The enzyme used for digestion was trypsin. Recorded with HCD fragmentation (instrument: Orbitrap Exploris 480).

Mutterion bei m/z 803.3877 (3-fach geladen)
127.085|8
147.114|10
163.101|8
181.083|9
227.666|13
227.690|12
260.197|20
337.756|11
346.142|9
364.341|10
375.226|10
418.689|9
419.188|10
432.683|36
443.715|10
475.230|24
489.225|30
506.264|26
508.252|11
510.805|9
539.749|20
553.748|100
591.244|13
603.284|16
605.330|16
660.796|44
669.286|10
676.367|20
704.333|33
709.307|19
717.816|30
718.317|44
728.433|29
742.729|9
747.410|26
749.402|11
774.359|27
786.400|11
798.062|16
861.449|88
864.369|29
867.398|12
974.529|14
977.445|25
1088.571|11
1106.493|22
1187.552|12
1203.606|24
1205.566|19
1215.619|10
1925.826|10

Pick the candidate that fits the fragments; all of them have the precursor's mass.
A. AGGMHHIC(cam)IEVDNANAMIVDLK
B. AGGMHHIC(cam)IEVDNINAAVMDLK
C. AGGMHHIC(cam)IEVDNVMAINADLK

Choice B, AGGMHHIC(cam)IEVDNINAAVMDLK.

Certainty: 0.99
Ions assigned: [(147.114, "y1"), (260.197, "y2"), (346.142, "int. VMD"), (375.226, "y3"), (432.683, "b8^2"), (489.225, "b9^2"), (506.264, "y4"), (553.748, "b10^2"), (591.244, "b6"), (603.284, "b11^2"), (605.330, "y5"), (660.796, "b12^2"), (676.367, "y6"), (704.333, "b7"), (709.307, "b13-17^2"), (717.816, "b13^2"), (718.317, "b13^2+i"), (747.410, "y7"), (774.359, "b14^2"), (861.449, "y8"), (864.369, "b8"), (974.529, "y9"), (977.445, "b9"), (1088.571, "y10"), (1106.493, "b10"), (1187.552, "b11-18"), (1203.606, "y11"), (1205.566, "b11")]